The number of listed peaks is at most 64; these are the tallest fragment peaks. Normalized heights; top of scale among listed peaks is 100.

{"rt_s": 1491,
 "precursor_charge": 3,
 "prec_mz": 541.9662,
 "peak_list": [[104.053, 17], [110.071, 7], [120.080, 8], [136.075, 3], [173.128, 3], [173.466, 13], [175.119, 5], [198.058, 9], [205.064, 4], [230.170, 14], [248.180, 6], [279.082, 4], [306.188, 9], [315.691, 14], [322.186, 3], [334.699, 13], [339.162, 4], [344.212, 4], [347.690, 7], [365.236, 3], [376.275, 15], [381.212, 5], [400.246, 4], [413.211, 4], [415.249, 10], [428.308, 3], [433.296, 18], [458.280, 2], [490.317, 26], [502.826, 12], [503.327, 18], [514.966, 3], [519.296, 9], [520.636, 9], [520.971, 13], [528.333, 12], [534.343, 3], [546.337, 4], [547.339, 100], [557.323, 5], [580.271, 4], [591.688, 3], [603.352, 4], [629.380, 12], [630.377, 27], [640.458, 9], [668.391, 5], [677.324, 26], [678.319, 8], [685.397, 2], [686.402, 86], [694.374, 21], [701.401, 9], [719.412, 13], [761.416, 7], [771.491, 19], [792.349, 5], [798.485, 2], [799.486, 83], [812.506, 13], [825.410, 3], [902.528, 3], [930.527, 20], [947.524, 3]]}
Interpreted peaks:
376.275  y1
433.296  y2
490.317  y3
547.339  y4
694.374  y5
347.690  y5^2
825.410  y6
413.211  y6^2
344.212  b1
415.249  b2
528.333  b3
629.380  b4
686.402  b5
799.486  b6
930.527  b7
630.377  y5-CH4SO
315.691  y5-CH4SO^2
761.416  y6-CH4SO
381.212  y6-CH4SO^2
668.391  b5-H2O
771.491  a6
902.528  a7
520.636  parent-CH4SO^3
205.064  int. M(+15.99)G
279.082  int. MM(+15.99)
104.053  Imm-M
230.170  intact tag
520.971  parent-CH4SO^3 isotope
Rank 1: (+229.16)-NALTGLMM(+15.99)GGGK(+229.16) 90%
Formula: C63[13C]8H124N16[15N]2O20S2 | Matched intensity: 69% | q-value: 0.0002

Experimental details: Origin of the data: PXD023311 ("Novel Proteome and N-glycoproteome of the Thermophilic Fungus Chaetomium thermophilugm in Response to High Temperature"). Species: Thermochaetoides thermophila. The sample: strain: CGMCC 3.17990; material: mycelium; medium: CCM medium; time: 3 days growth; temperature: 30, 50 and 55 °C mixed in one TMT set; fraction: 9. Protein digestion was performed with trypsin. Recorded with HCD fragmentation (instrument: Q Exactive Plus).